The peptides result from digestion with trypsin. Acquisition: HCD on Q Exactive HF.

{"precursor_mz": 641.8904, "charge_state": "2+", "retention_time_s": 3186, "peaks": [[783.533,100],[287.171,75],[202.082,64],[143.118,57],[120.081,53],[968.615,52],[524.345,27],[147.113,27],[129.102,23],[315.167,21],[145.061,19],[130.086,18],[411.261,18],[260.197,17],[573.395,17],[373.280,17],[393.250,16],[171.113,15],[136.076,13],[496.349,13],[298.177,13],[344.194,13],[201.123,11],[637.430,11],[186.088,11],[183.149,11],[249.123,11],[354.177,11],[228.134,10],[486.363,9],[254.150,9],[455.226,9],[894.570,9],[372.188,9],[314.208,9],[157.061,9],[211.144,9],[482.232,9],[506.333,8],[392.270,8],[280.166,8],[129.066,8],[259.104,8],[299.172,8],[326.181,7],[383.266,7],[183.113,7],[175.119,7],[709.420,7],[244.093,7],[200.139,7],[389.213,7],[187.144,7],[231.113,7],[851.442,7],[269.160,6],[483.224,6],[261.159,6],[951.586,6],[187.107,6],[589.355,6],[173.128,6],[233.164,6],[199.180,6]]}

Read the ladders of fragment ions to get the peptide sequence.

At charge 2+, a precursor m/z of 641.8904 gives a neutral mass of 1281.766 Da.

y ladder, read from the C-terminal end, beginning with water plus a proton (19.018):
y1 147.113: +128.095 = K
y2 260.197: +113.084 = L/I
y3 373.280: +113.083 = L/I
y4 486.363: +113.083 = L/I
y5 573.395: +87.032 = S
y7 783.533: +210.138 = tentatively L/I + P, order unknown
y9 968.615: +185.082 = tentatively A + N, or G + Q, order unknown
The whole peptide (MH+) lies 314.16 above the last y ion, matching tentatively K + W, order unknown

b-ion ladder, read starting at the N-terminus, from a single proton (1.007):
b2 145.061: +144.054 = tentatively G + S, order unknown
b3 202.082: +57.021 = G
b4 315.167: +113.085 = L/I
b5 372.188: +57.021 = G

Given the precursor mass, the b ion at 372.188 and the y ion at 783.533 break bonds that are 128.06 apart: Q

These singly charged ions give only part of the sequence: [144.054]GLGQ[210.138]SLLLK. Any L could be I.

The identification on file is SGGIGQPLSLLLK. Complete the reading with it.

Gap 144.054 -> SG (144.053)
Gap 210.138 -> PL (210.137)
Its calculated mass is 1281.766 Da, and the precursor gives 1281.766.

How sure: firm
Annotation: 147.113 y1, 260.197 y2, 373.280 y3, 486.363 y4, 573.395 y5, 783.533 y7, 392.270 y7++, 968.615 y9, 145.061 b2, 202.082 b3, 315.167 b4, 372.188 b5, 129.102 y1-H2O, 130.086 y1-NH3, 383.266 y7-H2O++, 894.570 y8-NH3, 951.586 y9-NH3, 354.177 b5-H2O, 482.232 b6-H2O, 483.224 b6-NH3, 287.171 a4, 344.194 a5, 143.118 int(GI-CO), 171.113 int(GI), 173.128 int(LS-CO), 183.113 int(LS-H2O), 183.149 int(PL-CO), 186.088 int(GQ), 201.123 int(LS), 211.144 int(PL), 228.134 int(GGI), 280.166 int(PLS-H2O), 298.177 int(PLS), 299.172 int(IGQ), 314.208 int(LSL), 411.261 int(PLSL), 524.345 int(PLSLL), 637.430 int(PLSLLL)